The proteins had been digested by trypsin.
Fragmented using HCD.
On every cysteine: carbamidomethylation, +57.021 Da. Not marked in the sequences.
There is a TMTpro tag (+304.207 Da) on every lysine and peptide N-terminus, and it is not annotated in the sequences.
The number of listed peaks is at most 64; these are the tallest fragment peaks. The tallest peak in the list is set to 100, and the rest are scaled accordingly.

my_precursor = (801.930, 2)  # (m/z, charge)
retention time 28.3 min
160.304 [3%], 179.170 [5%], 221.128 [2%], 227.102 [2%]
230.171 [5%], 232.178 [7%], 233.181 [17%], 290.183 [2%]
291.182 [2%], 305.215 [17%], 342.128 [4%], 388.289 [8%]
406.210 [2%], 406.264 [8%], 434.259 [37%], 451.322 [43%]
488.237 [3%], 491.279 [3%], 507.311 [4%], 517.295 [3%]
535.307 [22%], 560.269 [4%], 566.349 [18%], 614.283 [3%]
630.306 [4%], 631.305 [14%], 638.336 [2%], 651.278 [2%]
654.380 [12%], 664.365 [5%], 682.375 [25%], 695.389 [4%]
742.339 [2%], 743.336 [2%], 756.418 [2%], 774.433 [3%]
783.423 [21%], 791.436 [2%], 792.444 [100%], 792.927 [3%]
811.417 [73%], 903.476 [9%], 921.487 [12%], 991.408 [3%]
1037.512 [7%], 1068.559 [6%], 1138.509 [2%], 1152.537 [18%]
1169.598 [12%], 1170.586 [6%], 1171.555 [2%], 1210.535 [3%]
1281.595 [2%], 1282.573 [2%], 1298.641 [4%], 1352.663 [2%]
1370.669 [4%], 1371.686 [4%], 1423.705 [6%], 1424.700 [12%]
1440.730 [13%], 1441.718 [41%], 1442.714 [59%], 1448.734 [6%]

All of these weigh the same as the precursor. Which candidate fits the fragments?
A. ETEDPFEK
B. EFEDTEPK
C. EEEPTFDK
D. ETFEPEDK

Option D, ETFEPEDK.

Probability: 0.99
Ion assignments: 451.322 is y1, 566.349 is y2, 695.389 is y3, 792.444 is y4, 921.487 is y5, 1068.559 is y6, 1169.598 is y7, 434.259 is b1, 535.307 is b2, 682.375 is b3, 811.417 is b4, 1037.512 is b6, 1152.537 is b7, 774.433 is y4-H2O, 903.476 is y5-H2O, 517.295 is b2-H2O, 664.365 is b3-H2O, 406.264 is a1, 507.311 is a2, 654.380 is a3, 783.423 is a4, 792.927 is precursor-H2O^2+, 227.102 is int(EP), 342.128 is int(PED), 305.215 is whole tag